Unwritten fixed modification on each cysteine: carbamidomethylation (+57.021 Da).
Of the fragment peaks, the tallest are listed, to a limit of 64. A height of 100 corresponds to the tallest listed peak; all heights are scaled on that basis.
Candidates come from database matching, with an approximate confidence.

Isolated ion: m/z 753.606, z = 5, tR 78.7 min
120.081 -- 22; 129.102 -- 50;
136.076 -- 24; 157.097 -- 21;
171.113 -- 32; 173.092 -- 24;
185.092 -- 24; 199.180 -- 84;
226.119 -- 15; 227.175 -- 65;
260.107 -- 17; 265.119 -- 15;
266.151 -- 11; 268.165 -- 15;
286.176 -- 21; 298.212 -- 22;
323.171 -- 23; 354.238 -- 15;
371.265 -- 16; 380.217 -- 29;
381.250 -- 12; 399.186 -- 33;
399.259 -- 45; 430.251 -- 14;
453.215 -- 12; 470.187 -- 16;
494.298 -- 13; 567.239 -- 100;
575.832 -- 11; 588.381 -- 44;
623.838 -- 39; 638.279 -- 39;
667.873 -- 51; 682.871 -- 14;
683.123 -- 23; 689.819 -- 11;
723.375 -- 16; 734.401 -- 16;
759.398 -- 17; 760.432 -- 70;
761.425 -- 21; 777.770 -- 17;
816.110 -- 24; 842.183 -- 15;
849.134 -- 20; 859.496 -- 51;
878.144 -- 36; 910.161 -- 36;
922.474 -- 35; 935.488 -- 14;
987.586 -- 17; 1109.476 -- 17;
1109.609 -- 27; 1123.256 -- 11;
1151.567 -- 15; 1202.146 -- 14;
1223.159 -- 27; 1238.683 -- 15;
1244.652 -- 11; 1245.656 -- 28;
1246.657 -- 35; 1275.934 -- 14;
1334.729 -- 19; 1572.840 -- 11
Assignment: ILATPPQEDAPSVDIANIRMPSLPSYKVGDKIATR
Confidence: 0.90
Mods: none; Chemical formula: C166H275N45O52S; Calculated monoisotopic mass: 3762.9978 Da; Share of listed intensity explained: 52%; Source protein: Transketolase (TKT, P29401); Protein positions: 284-318; Species: Homo sapiens; Precursor neutral mass: 3762.994 Da; Order not shown by the fragments: P5-A10, P11-V13, D14-L23, P24-S25, G29-D30, K31-R35
Identified fragments: {"imm. Y": 136.08, "a2": 199.18, "b2": 227.18, "int(LAT-18)": 268.17, "int(LAT)": 286.18, "b3": 298.21, "int(PPQ)": 323.17, "a4": 371.27, "b4-18": 381.25, "int(PSVD)": 399.19, "b4": 399.26, "y8^2+": 430.25, "int(PQED)": 470.19, "y9^2+": 494.30, "int(PPQED)": 567.24, "y10^2+": 575.83, "y5": 588.38, "int(PPQEDA)": 638.28, "y12^2+": 667.87, "y7": 760.43, "y8": 859.50, "y25^3+": 910.16, "y9": 987.59, "y22^2+": 1223.16, "y12": 1334.73}

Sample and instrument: Species: Homo sapiens. The sample: clinical group: histologically normal; time: adult; material: gallbladder; extract: basic reversed-phase peptide fractionation; method: basic reversed-phase fractionation, LTQ Orbitrap Elite; fraction: 02. Digestion was done with trypsin. MS/MS fragmentation: HCD.